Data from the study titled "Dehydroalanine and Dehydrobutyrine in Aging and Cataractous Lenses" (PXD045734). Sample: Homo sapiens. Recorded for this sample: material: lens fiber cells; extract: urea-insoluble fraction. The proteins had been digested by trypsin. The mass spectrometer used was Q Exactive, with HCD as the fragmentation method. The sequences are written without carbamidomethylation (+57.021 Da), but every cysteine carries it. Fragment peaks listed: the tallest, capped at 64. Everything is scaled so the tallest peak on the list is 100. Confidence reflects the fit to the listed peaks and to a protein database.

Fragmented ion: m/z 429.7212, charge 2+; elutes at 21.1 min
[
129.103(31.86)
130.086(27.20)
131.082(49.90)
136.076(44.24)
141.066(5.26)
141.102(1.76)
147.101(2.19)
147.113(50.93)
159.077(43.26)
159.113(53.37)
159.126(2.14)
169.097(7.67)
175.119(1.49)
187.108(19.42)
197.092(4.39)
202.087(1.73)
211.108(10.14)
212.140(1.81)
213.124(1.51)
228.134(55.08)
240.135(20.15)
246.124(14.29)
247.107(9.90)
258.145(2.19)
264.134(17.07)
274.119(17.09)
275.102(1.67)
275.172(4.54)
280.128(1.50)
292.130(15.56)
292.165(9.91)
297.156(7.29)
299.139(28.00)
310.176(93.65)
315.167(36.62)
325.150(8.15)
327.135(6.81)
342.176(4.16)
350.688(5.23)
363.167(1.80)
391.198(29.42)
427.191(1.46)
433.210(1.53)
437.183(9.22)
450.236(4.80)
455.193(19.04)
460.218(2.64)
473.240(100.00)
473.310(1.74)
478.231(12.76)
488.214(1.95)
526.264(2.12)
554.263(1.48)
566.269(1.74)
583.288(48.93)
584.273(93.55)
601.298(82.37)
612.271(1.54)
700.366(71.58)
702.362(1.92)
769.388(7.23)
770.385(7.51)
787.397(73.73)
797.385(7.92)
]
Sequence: ASVQYYK (confidence 99%)
Mods: none; Calculated monoisotopic mass: 857.4283 Da; Share of listed intensity explained: 90%; Backbone bonds with an ion: 6 of 6; Protein match: Lactase-like protein (LCTL, Q6UWM7); Protein positions: 489-495; Species: Homo sapiens; Neutral mass: 857.428 Da; Residues whose order the peaks leave open: none
Fragment ions: 129.103 [y_1-H2O]; 130.086 [y_1-NH3]; 131.082 [a_2]; 136.076 [imm(Y)]; 141.066 [b_2-H2O]; 147.113 [y_1]; 159.077 [b_2]; 159.113 [internal SV-CO]; 169.097 [internal SV-H2O]; 187.108 [internal SV]; 228.134 [internal VQ]; 240.135 [b_3-H2O]; 258.145 [b_3]; 264.134 [internal QY-CO]; 292.130 [internal QY]; 292.165 [y_2-H2O]; 297.156 [internal SVQ-H2O]; 299.139 [internal YY-CO]; 310.176 [y_2]; 315.167 [internal SVQ]; 327.135 [internal YY]; 342.176 [y_5-NH3^2+]; 350.688 [y_5^2+]; 391.198 [internal VQY]; 455.193 [internal QYY]; 473.240 [y_3]; 478.231 [internal SVQY]; 554.263 [internal VQYY]; 583.288 [y_4-H2O]; 584.273 [y_4-NH3]; 601.298 [y_4]; 700.366 [y_5]; 769.388 [y_6-H2O]; 787.397 [y_6]